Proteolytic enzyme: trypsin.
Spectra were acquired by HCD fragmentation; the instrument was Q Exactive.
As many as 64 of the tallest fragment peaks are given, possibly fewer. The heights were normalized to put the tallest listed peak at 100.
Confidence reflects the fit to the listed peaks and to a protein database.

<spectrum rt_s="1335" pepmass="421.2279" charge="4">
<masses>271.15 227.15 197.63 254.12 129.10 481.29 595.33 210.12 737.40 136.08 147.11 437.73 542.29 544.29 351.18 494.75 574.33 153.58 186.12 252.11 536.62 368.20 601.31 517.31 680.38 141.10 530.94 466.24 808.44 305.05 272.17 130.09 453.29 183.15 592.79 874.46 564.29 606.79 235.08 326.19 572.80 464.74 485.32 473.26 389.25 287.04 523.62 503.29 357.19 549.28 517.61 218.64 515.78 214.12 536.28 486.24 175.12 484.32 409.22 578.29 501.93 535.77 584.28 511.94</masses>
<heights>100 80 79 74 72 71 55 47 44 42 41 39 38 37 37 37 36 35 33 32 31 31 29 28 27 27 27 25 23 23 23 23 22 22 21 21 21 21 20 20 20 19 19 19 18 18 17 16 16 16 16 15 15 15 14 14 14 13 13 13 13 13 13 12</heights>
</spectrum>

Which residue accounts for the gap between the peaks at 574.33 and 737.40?
The gap amounts to 163.07; the matching residue is tyrosine (Y) at residue mass 163.06.

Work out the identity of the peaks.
{"y1": 147.11, "y2": 389.25, "y3": 503.29, "y4": 574.33, "y5": 737.40, "y6": 874.46, "y6 2+": 437.73, "y7 2+": 494.75, "y8 2+": 544.29, "y9 2+": 601.31, "b2": 271.15, "b3": 368.20, "b4": 481.29, "b5": 595.33, "b7": 808.44, "b8 2+": 473.26, "y1-H2O": 129.10, "y1-NH3": 130.09, "y7-NH3 2+": 486.24, "y8-NH3 2+": 535.77, "y9-NH3 2+": 592.79, "b2-NH3": 254.12, "b3-NH3": 351.18, "b8-NH3 2+": 464.74, "a4": 453.29, "int(NV-CO)": 186.12, "int(NV)": 214.12, "int(NH)": 252.11, "int(NK(gg))": 357.19, "imm(Y)": 136.08}

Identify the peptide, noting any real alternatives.
NRPINVNHYANK(gg)K (confidence 0.99)